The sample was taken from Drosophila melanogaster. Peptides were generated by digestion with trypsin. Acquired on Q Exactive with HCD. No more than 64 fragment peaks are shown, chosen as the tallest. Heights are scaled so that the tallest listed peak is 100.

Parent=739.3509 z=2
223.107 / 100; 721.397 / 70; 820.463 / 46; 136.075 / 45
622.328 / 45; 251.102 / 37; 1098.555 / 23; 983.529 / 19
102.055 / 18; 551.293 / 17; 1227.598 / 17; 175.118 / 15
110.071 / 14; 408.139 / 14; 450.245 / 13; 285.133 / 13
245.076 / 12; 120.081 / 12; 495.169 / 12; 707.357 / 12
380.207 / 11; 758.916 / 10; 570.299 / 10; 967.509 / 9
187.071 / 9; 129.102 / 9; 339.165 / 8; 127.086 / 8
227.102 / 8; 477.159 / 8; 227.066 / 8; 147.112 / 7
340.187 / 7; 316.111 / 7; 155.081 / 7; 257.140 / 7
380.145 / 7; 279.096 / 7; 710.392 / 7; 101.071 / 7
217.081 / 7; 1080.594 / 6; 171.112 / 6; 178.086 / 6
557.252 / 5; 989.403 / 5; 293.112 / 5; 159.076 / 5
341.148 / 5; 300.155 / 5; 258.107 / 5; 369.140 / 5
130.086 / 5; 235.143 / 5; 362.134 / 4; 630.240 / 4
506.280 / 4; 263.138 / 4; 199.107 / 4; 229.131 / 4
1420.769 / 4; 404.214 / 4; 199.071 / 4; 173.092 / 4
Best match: SYEDYVVATGFAR (99%)
PTMs: none | Elemental formula: C67H96N16O22 | Precursor error: -0.9 ppm | Share of listed intensity explained: 72% | Protein match: Proteasome subunit beta type-4 (Prosbeta7, Q9VNA5) | Protein positions: 181-193 | Taxon: Drosophila melanogaster | Precursor neutral mass: 1476.687 Da | Order not fixed by the main ion series: S1-Y2, G10-A12
Assigned peaks: {"y1": 175.118, "y4": 450.245, "y5": 551.293, "y6": 622.328, "y7": 721.397, "y8": 820.463, "y9": 983.529, "y10": 1098.555, "y11": 1227.598, "b2": 251.102, "b3": 380.145, "b4": 495.169, "y2-NH3": 229.131, "b3-H2O": 362.134, "b4-H2O": 477.159, "a2": 223.107, "int. AT-H2O": 155.081, "int. TG": 159.076, "int. VA": 171.112, "int. AT": 173.092, "int. ED-CO": 217.081, "int. ED-H2O": 227.066, "int. YV-CO": 235.143, "int. ED": 245.076, "int. YV": 263.138, "int. DY": 279.096, "int. YE": 293.112, "int. YED": 408.139, "Imm-E": 102.055, "Imm-F": 120.081, "Imm-Y": 136.075}